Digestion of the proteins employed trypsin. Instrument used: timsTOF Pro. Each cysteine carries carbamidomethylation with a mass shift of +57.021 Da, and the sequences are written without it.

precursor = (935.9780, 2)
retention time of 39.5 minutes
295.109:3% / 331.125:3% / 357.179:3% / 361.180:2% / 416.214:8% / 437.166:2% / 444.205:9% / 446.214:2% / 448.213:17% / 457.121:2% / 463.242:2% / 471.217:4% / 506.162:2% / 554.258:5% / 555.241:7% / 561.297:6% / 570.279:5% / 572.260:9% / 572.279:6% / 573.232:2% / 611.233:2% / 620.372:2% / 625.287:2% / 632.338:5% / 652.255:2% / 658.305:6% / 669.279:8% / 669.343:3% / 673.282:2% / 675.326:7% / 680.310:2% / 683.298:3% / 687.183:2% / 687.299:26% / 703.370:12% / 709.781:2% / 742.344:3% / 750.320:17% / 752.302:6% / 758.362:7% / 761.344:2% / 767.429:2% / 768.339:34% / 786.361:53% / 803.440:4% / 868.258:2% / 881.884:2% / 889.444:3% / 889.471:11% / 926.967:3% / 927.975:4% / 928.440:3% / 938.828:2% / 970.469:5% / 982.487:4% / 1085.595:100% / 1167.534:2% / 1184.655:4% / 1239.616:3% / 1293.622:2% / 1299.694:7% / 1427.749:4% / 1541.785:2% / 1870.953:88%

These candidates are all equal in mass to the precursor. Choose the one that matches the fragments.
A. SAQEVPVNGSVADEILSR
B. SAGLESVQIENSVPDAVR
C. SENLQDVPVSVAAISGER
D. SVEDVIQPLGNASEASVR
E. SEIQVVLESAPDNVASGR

SENLQDVPVSVAAISGER (C). Matches (b and y ions) = 1 for A, 0 for B, 17 for C, 1 for D and 1 for E.

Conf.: 99%
Explained peaks: y3 = 361.18; y4 = 448.21; y5 = 561.30; y6 = 632.34; y7 = 703.37; y9 = 889.47; y11 = 1085.60; y12 = 1184.66; y13 = 1299.69; y14 = 1427.75; b3 = 331.13; b4 = 444.21; b5 = 572.26; b6 = 687.30; b7 = 786.36; b9 = 982.49; b12 = 1239.62; b5-H2O = 554.26; b5-NH3 = 555.24; b6-H2O = 669.28; b7-H2O = 768.34; b13-NH3 = 1293.62; a4 = 416.21; a7 = 758.36; precursor-H2O^2+ = 926.97; precursor = 1870.95; internal ENL = 357.18; internal NLQD = 471.22